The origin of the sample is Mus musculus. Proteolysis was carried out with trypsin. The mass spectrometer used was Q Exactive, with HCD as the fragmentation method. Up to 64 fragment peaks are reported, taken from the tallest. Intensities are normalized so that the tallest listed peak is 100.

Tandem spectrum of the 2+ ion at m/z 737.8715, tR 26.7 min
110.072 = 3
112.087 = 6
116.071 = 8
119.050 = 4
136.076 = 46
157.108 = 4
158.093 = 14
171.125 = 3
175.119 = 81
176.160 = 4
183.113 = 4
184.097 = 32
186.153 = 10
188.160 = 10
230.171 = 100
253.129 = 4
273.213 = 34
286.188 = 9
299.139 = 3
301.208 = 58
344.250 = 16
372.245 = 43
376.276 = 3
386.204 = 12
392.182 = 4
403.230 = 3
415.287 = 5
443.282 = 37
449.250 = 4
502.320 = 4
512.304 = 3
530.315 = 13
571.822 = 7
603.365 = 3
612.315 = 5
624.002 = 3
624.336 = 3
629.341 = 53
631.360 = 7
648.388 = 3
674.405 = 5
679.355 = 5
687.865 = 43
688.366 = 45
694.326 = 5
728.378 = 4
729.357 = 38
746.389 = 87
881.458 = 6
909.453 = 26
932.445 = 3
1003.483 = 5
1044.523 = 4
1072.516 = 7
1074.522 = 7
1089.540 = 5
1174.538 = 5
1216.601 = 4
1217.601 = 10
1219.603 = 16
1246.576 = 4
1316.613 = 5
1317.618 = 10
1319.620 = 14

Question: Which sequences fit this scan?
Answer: (tmt)-AAASTDYYK(succ)R [fairly confident]

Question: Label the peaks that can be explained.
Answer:
  230.171 tag ion
  746.389 b6
  175.119 y1
  301.208 b1
  136.076 Y immonium
  372.245 b2
  729.357 y4
  443.282 b3
  273.213 a1
  909.453 b7
  344.250 a2
  158.093 y1-NH3
  530.315 b4
  386.204 y2-NH3
  1072.516 b8
  631.360 b5
  112.087 R-NH3 immonium
  881.458 a7
  415.287 a3
  1174.538 y9
  502.320 a4
  1044.523 a8
  728.378 b6-H2O
  157.108 y1-H2O
  392.182 int. YK(succ)
  512.304 b4-H2O
  403.230 y2
  603.365 a5